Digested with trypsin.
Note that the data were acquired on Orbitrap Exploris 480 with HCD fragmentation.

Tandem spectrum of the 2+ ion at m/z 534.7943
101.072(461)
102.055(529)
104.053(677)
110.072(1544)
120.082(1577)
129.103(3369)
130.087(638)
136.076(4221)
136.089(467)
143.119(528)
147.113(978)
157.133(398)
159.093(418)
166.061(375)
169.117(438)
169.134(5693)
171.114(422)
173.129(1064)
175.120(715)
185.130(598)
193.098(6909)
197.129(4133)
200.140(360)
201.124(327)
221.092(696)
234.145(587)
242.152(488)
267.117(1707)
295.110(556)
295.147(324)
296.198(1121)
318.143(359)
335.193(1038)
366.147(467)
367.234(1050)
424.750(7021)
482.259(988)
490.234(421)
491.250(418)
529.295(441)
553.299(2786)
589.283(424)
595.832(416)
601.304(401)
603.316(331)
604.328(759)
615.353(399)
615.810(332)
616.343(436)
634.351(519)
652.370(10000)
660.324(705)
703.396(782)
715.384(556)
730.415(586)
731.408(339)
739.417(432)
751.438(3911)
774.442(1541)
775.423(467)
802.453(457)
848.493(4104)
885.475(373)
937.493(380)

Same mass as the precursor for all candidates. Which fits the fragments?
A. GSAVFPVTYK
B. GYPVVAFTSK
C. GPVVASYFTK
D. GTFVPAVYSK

Option: B; peptide: GYPVVAFTSK. b and y ions with a match: 1 for A, 11 for B, 1 for C and 2 for D.

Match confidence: very high
Labelled peaks: y1 (147.113), y2 (234.145), y3 (335.193), y4 (482.259), y5 (553.299), y6 (652.370), y7 (751.438), y8 (848.493), y8²⁺ (424.750), b2 (221.092), b3 (318.143), y1-H2O (129.103), y1-NH3 (130.087), y6-H2O (634.351), a2 (193.098), internal VA-CO (143.119), internal PV-CO (169.134), internal VA (171.114), internal PV (197.129), internal PVV (296.198), internal PVVA (367.234), internal PVVAFT (615.353), imm(F) (120.082), imm(Y) (136.076)